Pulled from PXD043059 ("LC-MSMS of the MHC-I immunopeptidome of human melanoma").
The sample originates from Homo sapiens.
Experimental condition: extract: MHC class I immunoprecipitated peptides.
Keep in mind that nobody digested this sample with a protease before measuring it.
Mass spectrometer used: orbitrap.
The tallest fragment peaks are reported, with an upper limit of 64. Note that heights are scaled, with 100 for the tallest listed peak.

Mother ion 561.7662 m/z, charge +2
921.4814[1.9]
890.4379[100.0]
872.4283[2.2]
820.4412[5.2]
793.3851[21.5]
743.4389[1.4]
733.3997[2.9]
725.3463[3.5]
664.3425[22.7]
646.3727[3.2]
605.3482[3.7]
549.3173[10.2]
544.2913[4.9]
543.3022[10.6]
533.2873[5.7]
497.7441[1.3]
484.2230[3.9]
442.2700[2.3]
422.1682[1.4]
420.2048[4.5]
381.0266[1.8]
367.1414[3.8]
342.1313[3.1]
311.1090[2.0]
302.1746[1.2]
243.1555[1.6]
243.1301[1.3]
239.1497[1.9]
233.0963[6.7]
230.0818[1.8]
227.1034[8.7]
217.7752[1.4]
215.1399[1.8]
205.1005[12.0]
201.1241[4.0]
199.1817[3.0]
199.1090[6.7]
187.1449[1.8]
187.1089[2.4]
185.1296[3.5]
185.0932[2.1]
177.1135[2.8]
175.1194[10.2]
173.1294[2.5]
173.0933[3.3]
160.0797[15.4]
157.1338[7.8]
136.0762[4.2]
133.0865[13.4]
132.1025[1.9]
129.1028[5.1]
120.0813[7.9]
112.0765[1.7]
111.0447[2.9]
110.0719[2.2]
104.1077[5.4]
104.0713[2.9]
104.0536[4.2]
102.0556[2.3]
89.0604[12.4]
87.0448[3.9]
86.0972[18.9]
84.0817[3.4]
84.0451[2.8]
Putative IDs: {"MTPEDFVQR": "near certain, 99%"}
Chemical formula: C48H75N13O16S
Monoisotopic mass: 1121.5175 Da
Bond coverage: 5 of 8
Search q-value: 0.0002
Source protein: Electrogenic aspartate/glutamate antiporter SLC25A12, mitochondrial (SLC25A12, O75746)
Location: 34-42
Organism: Homo sapiens
Measured neutral mass: 1121.518 Da
Order not fixed by the main ion series: M1-T2, F6-Q8
Fragment assignments:
mz,ion
84.0451,imm E-H2O
102.0556,imm E
104.0536,imm M
120.0813,imm F
175.1194,y1
199.1090,internal TP
205.1005,a2
227.1034,internal PE
233.0963,b2
342.1313,internal PED
549.3173,y4
664.3425,y5
793.3851,y6
872.4283,y7-H2O
890.4379,y7